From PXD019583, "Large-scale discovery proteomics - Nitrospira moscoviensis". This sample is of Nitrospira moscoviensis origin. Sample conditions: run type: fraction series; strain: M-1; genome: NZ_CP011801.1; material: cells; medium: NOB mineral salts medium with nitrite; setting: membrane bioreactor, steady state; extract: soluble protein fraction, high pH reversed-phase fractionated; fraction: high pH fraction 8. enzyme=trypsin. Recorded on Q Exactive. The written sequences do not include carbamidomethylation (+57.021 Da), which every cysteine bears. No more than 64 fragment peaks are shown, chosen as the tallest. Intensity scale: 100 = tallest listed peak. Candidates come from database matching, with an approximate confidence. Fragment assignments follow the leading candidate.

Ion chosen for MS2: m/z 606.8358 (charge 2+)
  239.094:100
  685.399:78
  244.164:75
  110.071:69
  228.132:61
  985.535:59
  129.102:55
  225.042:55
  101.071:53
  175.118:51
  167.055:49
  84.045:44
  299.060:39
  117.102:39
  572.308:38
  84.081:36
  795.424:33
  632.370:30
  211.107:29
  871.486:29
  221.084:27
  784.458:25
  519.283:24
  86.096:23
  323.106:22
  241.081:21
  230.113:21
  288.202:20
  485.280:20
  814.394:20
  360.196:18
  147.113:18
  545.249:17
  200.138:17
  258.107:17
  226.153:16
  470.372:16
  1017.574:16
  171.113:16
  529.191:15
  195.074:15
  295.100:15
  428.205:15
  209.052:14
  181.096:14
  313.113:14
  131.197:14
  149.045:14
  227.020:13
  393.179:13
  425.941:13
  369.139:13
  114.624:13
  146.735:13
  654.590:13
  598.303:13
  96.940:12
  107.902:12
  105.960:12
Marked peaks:
- y1+ +R, 175.118
- y4+ +PNV, 485.280
- y5+ +S, 572.308
- y6+ +L, 685.399
- y7+ +V, 784.458
- y8+ +S, 871.486
- y9+ +N, 985.535
- b2+ +VQ, 228.132
- b2-NH3+, 211.107
- a2+, 200.138
- imm. Q-NH3, 84.045
- imm. L/I, 86.096
- imm. Q, 101.071
Best candidate: VQNSVLSPNVR 99%
Modified residues: none
Error: -4.3 ppm
Matched intensity: 32%
Cleavages seen: 7 of 10